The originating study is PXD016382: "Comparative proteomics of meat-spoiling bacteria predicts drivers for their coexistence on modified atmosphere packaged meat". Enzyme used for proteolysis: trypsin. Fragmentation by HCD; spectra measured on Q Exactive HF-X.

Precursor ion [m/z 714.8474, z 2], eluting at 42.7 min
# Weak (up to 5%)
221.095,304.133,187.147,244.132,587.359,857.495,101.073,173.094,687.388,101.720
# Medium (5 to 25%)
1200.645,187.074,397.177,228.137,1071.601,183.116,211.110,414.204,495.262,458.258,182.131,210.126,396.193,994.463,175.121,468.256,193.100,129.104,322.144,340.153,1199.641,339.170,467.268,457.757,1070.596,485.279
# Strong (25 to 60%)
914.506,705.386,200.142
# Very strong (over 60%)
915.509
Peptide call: GYTLDDLQQM(ox)TK (0.90)
Matched intensity: 6%
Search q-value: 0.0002
Order taken from the database: G1-Y2, D5-K12
Matched peaks: y8 994.46; b2 221.10; b3 322.14; b3-H2O 304.13; a2 193.10